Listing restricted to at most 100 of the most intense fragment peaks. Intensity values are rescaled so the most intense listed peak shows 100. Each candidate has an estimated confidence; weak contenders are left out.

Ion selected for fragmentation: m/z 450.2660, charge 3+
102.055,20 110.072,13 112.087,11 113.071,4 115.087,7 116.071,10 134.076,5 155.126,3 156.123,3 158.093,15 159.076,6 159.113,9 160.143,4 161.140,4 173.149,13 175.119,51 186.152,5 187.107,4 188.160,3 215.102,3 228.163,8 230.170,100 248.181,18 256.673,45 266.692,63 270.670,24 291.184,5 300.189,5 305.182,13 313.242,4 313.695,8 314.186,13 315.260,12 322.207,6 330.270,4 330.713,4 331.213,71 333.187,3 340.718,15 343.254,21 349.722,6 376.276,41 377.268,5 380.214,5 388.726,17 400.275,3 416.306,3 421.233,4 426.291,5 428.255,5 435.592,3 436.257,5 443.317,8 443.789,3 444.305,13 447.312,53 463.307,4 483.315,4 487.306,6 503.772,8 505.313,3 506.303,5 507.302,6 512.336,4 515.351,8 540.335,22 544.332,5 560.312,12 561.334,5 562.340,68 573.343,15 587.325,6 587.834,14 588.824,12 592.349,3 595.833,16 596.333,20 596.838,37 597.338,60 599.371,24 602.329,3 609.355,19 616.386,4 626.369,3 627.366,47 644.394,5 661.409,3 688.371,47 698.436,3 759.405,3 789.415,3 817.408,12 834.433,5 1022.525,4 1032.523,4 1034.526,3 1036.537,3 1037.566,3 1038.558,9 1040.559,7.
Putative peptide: [+229.1629]-LTEDEK[+229.1629]R - secure, 98%
Mods: a TMT 6/10/11-plex tag on the N-terminus and a TMT 6/10/11-plex tag on K6
Calculated monoisotopic mass: 1347.7764 Da
Precursor error: -0.2 ppm
Bonds covered: 6 of 6
Residues the ladder does not order: none
Identified fragments: 102.055 E immonium; 112.087 R-NH3 immonium; 158.093 y1-NH3+; 175.119 y1+; 230.170 cleaved tag; 266.692 y2++; 315.260 a1+; 322.207 y3-H2O++; 331.213 y3++; 343.254 b1+; 380.214 y4-NH3++; 388.726 y4++; 416.306 a2+; 426.291 b2-H2O+; 444.305 b2+; 503.772 y6++; 515.351 y2-NH3+; 573.343 b3+; 587.834 b6++; 644.394 y3-NH3+; 688.371 b4+; 789.415 a5+; 817.408 b5+

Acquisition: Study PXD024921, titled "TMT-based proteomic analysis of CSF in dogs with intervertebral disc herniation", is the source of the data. The biological source of the sample is Canis lupus familiaris. Sample conditions: material: cerebrospinal fluid; multiplexed groups: intervertebral disc herniation and healthy control, with pooled internal standard. Proteins were proteolysed with trypsin. Source instrument: Q Exactive Plus.